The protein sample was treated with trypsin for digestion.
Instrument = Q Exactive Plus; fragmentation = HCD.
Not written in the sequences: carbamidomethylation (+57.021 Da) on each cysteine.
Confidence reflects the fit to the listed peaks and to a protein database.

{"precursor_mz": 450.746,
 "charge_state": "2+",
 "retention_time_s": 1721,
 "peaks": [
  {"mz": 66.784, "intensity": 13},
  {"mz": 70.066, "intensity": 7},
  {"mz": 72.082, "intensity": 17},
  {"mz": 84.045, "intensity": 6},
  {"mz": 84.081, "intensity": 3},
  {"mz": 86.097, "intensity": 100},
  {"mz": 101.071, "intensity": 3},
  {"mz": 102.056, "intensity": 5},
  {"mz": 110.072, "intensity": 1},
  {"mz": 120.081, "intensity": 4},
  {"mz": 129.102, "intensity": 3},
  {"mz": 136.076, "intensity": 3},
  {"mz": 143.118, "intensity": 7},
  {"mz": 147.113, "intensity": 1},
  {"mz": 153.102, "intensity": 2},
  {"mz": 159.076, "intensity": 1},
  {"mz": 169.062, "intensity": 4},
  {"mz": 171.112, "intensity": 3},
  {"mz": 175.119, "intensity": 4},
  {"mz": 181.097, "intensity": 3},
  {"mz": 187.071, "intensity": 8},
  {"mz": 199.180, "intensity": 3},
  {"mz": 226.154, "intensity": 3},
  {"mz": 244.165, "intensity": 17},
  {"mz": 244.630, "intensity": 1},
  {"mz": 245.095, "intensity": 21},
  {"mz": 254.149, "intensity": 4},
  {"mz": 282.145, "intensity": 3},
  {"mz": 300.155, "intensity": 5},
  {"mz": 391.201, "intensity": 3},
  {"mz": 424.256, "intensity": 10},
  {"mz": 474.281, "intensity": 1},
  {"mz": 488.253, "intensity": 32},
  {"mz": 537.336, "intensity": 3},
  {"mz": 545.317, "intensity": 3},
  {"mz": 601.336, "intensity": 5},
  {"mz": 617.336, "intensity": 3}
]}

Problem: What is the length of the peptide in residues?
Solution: Residue count: 8.

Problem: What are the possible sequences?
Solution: EGLLPM(ox)PK (confident, 99%)

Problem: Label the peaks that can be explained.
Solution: y1 +K = 147.113 | y2 +P = 244.165 | y3 +M(ox) = 391.201 | y4 +P = 488.253 | y4^2 = 244.630 | y5 +L = 601.336 | b2 +EG = 187.071 | b3 +L = 300.155 | y1-18 = 129.102 | y2-18 = 226.154 | y4-64 = 424.256 | y5-64 = 537.336 | b2-18 = 169.062 | b3-18 = 282.145 | a1 = 102.056 | a2 = 159.076 | int. GL-28 = 143.118 | int. GL = 171.112 | int. PM(ox) = 245.095 | immonium P = 70.066 | immonium E-18 = 84.045 | immonium K-17 = 84.081 | immonium L/I = 86.097

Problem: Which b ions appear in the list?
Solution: b2 and b3.